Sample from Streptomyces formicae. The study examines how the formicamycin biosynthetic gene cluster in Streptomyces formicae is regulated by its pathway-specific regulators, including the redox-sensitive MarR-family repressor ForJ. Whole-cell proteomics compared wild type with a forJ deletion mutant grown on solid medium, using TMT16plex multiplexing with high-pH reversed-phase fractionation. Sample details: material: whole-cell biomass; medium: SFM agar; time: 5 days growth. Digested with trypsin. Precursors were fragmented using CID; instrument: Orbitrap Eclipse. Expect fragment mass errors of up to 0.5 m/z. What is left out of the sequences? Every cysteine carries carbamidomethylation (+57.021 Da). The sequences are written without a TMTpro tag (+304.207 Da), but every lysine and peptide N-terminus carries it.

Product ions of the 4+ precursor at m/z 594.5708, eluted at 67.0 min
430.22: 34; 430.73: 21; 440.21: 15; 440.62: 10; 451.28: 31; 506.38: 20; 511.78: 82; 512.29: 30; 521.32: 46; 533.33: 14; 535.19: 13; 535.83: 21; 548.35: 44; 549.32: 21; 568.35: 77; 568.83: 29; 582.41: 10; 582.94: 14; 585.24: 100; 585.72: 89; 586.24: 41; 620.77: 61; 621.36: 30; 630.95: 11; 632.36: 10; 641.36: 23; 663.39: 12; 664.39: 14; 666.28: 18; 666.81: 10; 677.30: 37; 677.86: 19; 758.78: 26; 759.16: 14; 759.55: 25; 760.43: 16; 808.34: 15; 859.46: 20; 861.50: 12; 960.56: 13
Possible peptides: {"EVVQVYLAPADNDGTRPAR": "90%"}
PTMs: only the fixed ones; Chemical formula: C97[13C]7H168N28[15N]2O33; Theoretical neutral mass: 2374.2566 Da; Precursor mass error: -1.0 ppm; Share of listed intensity explained: 26%; Cleavages seen: 7 of 18; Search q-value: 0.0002; From protein: Beta-glucosidase (KY5_2472c, A0A291Q6S7); Position in protein: 736-754; Protein's organism: Streptomyces formicae; Measured neutral mass: 2374.254 Da
Ion assignments: b2 533.33, y5-H2O or y16+++ 582.41, y11++ 585.24, y12++ 620.77, b3 632.36, y13++ 677.30, y14++ 758.78, y15++ 808.34, b5 859.46